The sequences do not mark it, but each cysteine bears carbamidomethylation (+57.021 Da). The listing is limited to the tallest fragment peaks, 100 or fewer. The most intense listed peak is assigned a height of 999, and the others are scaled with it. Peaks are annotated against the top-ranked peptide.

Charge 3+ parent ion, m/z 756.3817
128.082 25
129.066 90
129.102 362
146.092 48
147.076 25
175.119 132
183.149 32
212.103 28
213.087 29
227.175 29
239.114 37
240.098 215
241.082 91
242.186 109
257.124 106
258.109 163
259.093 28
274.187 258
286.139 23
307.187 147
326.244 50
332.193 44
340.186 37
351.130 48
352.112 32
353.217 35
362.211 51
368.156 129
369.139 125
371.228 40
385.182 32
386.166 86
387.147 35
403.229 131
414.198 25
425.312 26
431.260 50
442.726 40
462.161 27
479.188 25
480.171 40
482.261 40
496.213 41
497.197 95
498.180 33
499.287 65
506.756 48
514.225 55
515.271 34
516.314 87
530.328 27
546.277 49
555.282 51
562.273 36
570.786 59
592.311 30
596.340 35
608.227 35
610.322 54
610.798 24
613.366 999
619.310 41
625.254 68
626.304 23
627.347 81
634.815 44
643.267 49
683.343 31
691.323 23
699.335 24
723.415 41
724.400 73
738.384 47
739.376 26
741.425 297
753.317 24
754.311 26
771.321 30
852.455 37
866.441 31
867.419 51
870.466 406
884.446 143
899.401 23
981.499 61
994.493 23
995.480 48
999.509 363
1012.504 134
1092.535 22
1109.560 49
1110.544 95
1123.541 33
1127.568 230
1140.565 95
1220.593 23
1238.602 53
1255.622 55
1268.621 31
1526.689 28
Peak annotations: 175.119: y1 | 240.098: EQ-H2O internal | 241.082: EE-H2O internal | 242.186: b2 | 257.124: QQ internal | 258.109: EQ internal | 259.093: EE internal | 274.187: y2 | 307.187: y5++ | 340.186: PLE internal | 353.217: b3-H2O | 362.211: y6-H2O++ | 368.156: EQQ-H2O internal | 369.139: QEE-H2O internal | 371.228: b3 | 385.182: QQQ internal | 386.166: EQQ internal | 387.147: QEE internal | 403.229: y3 | 442.726: b7++ | 482.261: b4-NH3 | 499.287: b4 | 506.756: b8++ | 514.225: EQQQ internal | 516.314: y4 | 555.282: y9-H2O++ | 562.273: b9-NH3++ | 570.786: b9++ | 596.340: y5-NH3 | 610.322: b5-NH3 | 613.366: y5 | 619.310: y10-H2O++ | 626.304: b10-NH3++ | 627.347: b5 | 634.815: b10++ | 683.343: y11-H2O++ | 699.335: b11++ | 723.415: y6-H2O | 724.400: y6-NH3 | 738.384: b6-NH3 | 741.425: y6 | 852.455: y7-H2O | 866.441: b7-H2O | 867.419: b7-NH3 | 870.466: y7 | 884.446: b7 | 981.499: y8-H2O | 994.493: b8-H2O | 995.480: b8-NH3 | 999.509: y8 | 1012.504: b8 | 1109.560: y9-H2O | 1110.544: y9-NH3 | 1123.541: b9-NH3 | 1127.568: y9 | 1140.565: b9 | 1238.602: y10-NH3 | 1255.622: y10 | 1268.621: b10
Putative IDs:
#1 LKEQQQEQQQEEQPLEVR (90%)
#2 KLEQQQEQQQEEQPLEVR (10%)
These differ by one swap of neighbours.
Formula: C94H155N29O36
Bond coverage: 15 of 17
Neutral mass: 2266.123 Da
Cleavage: one end was not made by the enzyme
Order taken from the database: L1-K2, Q6-E7

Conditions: Experimental condition: organism: Glycine max; material: soybean protein isolate; extract: alkaline extraction, acid precipitation, soluble at pH 7.2, ultrafiltration 3 kDa. Protease for the digest: trypsin. Note that the data were acquired on Orbitrap Exploris 480 with HCD fragmentation.